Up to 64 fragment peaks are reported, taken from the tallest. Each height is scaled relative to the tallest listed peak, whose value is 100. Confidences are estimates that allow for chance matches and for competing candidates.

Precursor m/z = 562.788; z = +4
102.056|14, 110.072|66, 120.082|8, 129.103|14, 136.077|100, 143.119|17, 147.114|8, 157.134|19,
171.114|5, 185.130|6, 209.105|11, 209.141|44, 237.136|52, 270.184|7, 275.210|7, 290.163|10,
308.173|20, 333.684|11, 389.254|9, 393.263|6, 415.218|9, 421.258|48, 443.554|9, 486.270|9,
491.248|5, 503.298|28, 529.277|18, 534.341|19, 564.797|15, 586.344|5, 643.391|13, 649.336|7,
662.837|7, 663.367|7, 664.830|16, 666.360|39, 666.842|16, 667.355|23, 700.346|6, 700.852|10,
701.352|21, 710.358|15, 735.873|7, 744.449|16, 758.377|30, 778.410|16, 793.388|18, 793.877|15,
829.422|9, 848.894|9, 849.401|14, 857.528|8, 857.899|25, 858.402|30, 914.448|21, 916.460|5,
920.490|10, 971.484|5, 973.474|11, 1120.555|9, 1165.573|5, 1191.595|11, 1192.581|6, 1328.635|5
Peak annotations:
m/z 147.114: y1 +K
m/z 275.210: y2 +K
m/z 389.254: y3 +N
m/z 503.298: y4 +N
m/z 666.360: y5 +Y
m/z 333.684: y5(2+)
m/z 829.422: y6 +Y
m/z 415.218: y6(2+)
m/z 916.460: y7 +S
m/z 973.474: y8 +G
m/z 1120.555: y9 +F
m/z 1191.595: y10 +A
m/z 1328.635: y11 +H
m/z 664.830: y11(2+)
m/z 443.554: y11(3+)
m/z 700.346: y12(2+) +A
m/z 735.873: y13(2+) +A
m/z 793.388: y14(2+) +D
m/z 857.899: y15(2+) +E
m/z 914.448: y16(2+) +I
m/z 237.136: b2 +HV
m/z 308.173: b3 +A
m/z 421.258: b4 +I
m/z 534.341: b5 +I
m/z 778.410: b7 +ED
m/z 920.490: b9 +AA
m/z 529.277: b10(2+) +H
m/z 564.797: b11(2+) +A
m/z 666.842: b13(2+) +FG
m/z 710.358: b14(2+) +S
m/z 701.352: b19(3+)
m/z 129.103: y1-18
m/z 486.270: y4-17
m/z 649.336: y5-17
m/z 848.894: y15-18(2+)
m/z 290.163: b3-18
m/z 209.141: a2
m/z 393.263: a4
m/z 143.119: internal VA-28
m/z 157.134: internal AI-28
m/z 171.114: internal VA
m/z 185.130: internal AI
m/z 209.105: internal AH
m/z 102.056: Imm-E
m/z 110.072: Imm-H
m/z 120.082: Imm-F
m/z 136.077: Imm-Y
m/z 700.852: y12(2+) isotope
m/z 849.401: y15-18(2+) isotope
m/z 858.402: y15(2+) isotope
Candidate peptides:
1. HVAIIEDAAHAFGSYYNNKK (0.99)
Modified residues: none; Elemental formula: C102H150N28O30; Explained intensity: 86%; Bond coverage: 18 of 19; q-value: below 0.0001; From protein: DegT/DnrJ/EryC1/StrS family aminotransferase (C3Y92_20070, A0A4P6HR03); Order not fixed by the main ion series: H1-V2

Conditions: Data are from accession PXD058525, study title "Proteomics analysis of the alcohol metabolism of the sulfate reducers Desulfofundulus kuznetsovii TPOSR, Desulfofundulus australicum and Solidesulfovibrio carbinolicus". Sample conditions: material: cells; genotype: wild type; treatment: electron donor: ethanol; dose: 20 mM; medium: sulfate basal medium with cobalt and vitamin B12; time: mid-exponential phase. Proteins were proteolysed with trypsin. Spectra were recorded on Orbitrap Exploris 480 using HCD fragmentation.